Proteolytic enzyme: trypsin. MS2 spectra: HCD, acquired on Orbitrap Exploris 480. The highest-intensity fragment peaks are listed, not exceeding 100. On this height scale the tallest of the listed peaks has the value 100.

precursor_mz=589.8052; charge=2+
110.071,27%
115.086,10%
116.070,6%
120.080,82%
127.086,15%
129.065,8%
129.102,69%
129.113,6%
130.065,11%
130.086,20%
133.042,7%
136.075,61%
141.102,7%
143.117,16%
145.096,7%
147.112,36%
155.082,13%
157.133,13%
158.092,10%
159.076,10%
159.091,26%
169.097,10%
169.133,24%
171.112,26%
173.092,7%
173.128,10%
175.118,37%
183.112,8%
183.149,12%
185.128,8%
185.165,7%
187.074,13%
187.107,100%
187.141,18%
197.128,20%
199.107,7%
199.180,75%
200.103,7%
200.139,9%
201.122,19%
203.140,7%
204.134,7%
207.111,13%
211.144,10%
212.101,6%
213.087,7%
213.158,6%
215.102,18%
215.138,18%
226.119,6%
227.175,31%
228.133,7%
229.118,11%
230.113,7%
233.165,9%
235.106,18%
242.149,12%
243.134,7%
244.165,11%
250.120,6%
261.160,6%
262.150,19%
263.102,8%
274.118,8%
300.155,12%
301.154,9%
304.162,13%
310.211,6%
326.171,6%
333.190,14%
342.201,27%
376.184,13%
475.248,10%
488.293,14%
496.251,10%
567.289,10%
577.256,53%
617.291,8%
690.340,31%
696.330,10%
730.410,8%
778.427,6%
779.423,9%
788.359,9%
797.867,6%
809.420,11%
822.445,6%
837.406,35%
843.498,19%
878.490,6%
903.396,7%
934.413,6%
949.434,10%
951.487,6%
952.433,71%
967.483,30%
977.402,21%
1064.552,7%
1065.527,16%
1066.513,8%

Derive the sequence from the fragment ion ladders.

A precursor at m/z 589.8052 with charge 2+ means a neutral mass of 1177.596 Da.

For the y series, read from the C-terminus and start from water plus a proton (19.018):
y1 175.118: +156.100 = R
y2 262.150: +87.032 = S
y(n) 577.256: +315.106 = a gap that could be E + W
y(n) 690.340: +113.084 = L/I
y(n) 837.406: +147.066 = F
y(n) 952.433: +115.027 = D
y(n) 1065.527: +113.094 = L/I
Last y ion to whole peptide (MH+): 113.08 = L/I

Series: b; read from: N-terminus; start: a proton (1.007):
b2 227.175: +226.168 = maybe L/I + L/I
b3 342.201: +115.026 = D

Reading, N- to C-terminus: LLDFL[315.106 Da]SR (unresolved stretches are given as masses). L stands for leucine or isoleucine, which have the same mass.

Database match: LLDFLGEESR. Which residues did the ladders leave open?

315.106 = GEE (calculated 315.107)
The peptide's calculated mass is 1177.598 Da.

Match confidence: very high
Peak identities: imm F 120.080; a2 199.180; y8 952.433; y5 577.256; y1 175.118; y7 837.406; b2 227.175; y6 690.340; b3 342.201; y2 262.150; y9 1065.527; internal-LDF 376.184; internal-LGE 300.155; y1-NH3 158.092; imm R 129.113